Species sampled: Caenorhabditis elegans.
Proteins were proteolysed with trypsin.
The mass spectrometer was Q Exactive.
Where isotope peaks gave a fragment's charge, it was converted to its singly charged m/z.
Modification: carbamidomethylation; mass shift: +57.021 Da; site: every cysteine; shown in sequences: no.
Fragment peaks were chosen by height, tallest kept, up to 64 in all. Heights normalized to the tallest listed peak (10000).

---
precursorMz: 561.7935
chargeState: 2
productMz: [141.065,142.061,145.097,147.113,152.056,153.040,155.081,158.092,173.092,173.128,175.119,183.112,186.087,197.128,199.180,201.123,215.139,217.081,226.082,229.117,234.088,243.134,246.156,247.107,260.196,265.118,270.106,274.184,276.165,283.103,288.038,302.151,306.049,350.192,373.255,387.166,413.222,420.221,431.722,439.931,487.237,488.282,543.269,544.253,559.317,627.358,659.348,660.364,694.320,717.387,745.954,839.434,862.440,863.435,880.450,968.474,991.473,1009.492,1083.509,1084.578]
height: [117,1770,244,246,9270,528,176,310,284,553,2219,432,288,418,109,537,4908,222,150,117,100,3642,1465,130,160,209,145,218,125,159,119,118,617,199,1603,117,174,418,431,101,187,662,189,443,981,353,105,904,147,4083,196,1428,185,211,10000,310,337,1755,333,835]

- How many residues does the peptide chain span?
  Number of residues: 10.

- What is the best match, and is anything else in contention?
  IEYGTADVVR
ID confidence: 99%

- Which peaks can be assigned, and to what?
  int(TA-CO) = 145.097, int(TA-H2O) = 155.081, y1-NH3 = 158.092, int(TA) = 173.092, y1 = 175.119, a2 = 215.139, b2 = 243.134, y2 = 274.184, y7-H2O^2 = 350.192, y3 = 373.255, y8-H2O^2 = 431.722, y4 = 488.282, y5 = 559.317, y6 = 660.364, y7 = 717.387, y8-H2O = 862.440, y8 = 880.450, y9-H2O = 991.473, y9 = 1009.492

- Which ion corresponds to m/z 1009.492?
  m/z 1009.492, ion y9, the last 9 residues (EYGTADVVR), charge 1+.